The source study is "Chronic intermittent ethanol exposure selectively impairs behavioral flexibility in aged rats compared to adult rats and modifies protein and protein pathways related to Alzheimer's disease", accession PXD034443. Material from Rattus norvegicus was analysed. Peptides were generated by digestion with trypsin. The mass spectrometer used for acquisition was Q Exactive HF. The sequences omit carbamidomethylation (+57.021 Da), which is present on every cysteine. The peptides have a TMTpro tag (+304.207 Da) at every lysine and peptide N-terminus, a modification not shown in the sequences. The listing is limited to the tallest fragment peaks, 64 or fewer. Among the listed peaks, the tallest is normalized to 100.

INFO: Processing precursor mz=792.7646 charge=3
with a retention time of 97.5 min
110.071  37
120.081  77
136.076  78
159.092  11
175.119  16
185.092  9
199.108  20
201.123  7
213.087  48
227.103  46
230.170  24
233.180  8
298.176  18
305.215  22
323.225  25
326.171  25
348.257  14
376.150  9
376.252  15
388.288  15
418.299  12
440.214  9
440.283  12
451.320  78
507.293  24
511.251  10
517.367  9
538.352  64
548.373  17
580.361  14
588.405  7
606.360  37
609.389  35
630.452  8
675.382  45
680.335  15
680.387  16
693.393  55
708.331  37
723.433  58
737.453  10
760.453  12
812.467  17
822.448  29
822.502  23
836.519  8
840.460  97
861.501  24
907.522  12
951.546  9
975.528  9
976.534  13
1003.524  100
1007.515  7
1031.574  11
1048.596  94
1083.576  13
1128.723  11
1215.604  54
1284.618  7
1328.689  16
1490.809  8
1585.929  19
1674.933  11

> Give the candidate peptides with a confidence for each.
1) AMVSFYPDIPEVNASK (very high)

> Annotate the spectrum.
{"451.320": "y1", "538.352": "y2", "609.389": "y3", "723.433": "y4", "822.502": "y5", "951.546": "y6", "1048.596": "y7", "376.252": "b1", "507.293": "b2", "606.360": "b3", "693.393": "b4", "840.460": "b5", "1003.524": "b6", "1215.604": "b8", "1328.689": "b9", "1031.574": "y7-NH3", "675.382": "b4-H2O", "822.448": "b5-H2O", "348.257": "a1", "812.467": "a5", "975.528": "a6", "185.092": "internal PD-CO", "199.108": "internal PE-CO", "213.087": "internal PD", "227.103": "internal PE", "326.171": "internal PDI", "376.150": "internal YPD", "440.214": "internal PEVN", "511.251": "internal PEVNA", "120.081": "immonium F", "136.076": "immonium Y", "305.215": "cleaved tag"}

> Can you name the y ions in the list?
y1, y2, y3, y4, y5, y6 and y7.